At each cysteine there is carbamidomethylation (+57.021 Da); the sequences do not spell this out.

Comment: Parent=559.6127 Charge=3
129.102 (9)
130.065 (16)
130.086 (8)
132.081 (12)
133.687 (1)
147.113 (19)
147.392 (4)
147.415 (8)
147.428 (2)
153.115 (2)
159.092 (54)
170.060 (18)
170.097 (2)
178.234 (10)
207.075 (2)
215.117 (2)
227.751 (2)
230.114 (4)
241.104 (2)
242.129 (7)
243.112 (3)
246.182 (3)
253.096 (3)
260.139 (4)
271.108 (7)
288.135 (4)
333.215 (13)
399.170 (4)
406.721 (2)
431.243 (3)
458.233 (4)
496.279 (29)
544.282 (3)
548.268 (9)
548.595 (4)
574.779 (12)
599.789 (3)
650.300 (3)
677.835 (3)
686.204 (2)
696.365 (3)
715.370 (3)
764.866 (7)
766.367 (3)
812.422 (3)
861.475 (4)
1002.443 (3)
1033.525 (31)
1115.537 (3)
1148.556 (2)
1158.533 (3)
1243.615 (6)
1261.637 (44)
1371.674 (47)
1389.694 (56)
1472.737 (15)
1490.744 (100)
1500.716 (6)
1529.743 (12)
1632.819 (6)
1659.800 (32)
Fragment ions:
* 147.113 = y1+ +K
* 246.182 = y2+ +V
* 333.215 = y3+ +S
* 861.475 = y7+
* 431.243 = y7++
* 1033.525 = y9+ +GD
* 1148.556 = y10+ +D
* 574.779 = y10++
* 1261.637 = y11+ +L
* 1389.694 = y12+ +Q
* 1490.744 = y13+ +T
* 288.135 = b2+ +WT
* 129.102 = y1-H2O+
* 130.086 = y1-NH3+
* 1243.615 = y11-H2O+
* 1371.674 = y12-H2O+
* 1472.737 = y13-H2O+
* 399.170 = b3-NH3+
* 260.139 = a2+
* 230.114 = TQ internal
* 159.092 = imm W
Best match: WTQLDGDRKEDSVK, secure
Modifications: none; Formula: C71H113N21O26; Precursor error: -0.2 ppm; Backbone bonds with an ion: 9 of 13; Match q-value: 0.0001; Species: Trichoplusia ni; Measured neutral mass: 1675.816 Da; Stretches of unproven order: G6-D7, R8-D11

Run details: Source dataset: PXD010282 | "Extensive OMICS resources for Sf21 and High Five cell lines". The study's record names Spodoptera frugiperda and Trichoplusia ni. The sample: strain: High Five; material: cells; extract: tryptic peptides, high pH reversed-phase prefractionated; method: MaxQuant Andromeda peak list, HCD FTMS. The proteins had been digested by trypsin. Peaks come from MaxQuant's processed lists, in which most multiply charged fragments are given as 1+.